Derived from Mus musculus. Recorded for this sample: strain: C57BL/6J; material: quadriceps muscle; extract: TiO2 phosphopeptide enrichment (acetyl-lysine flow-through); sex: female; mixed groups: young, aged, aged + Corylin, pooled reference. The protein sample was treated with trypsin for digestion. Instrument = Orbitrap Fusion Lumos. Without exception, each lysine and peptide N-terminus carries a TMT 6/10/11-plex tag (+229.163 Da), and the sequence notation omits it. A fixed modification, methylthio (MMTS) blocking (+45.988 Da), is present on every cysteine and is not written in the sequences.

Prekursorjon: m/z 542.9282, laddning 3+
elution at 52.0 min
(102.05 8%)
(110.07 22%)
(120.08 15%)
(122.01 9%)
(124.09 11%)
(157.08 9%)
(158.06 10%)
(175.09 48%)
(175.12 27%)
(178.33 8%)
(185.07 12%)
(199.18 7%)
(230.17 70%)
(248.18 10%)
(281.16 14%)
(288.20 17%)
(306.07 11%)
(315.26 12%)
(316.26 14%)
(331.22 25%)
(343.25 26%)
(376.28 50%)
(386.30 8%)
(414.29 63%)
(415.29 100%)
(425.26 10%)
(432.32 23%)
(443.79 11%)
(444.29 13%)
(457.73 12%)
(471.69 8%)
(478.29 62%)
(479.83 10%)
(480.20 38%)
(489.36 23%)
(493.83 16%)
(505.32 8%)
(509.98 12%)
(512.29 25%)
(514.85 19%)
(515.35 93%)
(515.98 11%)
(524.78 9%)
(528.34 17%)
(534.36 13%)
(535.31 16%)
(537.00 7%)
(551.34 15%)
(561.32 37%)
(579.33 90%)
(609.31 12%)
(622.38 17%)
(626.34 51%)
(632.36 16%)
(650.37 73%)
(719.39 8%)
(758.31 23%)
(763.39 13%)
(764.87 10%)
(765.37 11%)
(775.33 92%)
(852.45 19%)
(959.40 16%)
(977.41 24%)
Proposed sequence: TFTAW[Oxidation]CNSHLR
Confidence in the match: fairly confident
Elemental formula: C68[13C]4H108N19[15N]O19S2
Theoretical neutral mass: 1625.7646 Da
Share of listed intensity explained: 50%
Backbone bonds with an ion: 10 of 10
Order taken from the database: none
Matched peaks: 175.12 is y1, 288.20 is y2, 425.26 is y3, 512.29 is y4, 626.34 is y5, 775.33 is y6, 977.41 is y7, 331.22 is b1, 478.29 is b2, 579.33 is b3, 650.37 is b4, 852.45 is b5, 609.31 is y5-17, 758.31 is y6-17, 959.40 is y7-18, 480.20 is y7-18(2+), 561.32 is b3-18, 632.36 is b4-18, 551.34 is a3, 622.38 is a4, 110.07 is imm H, 120.08 is imm F, 230.17 is cleaved tag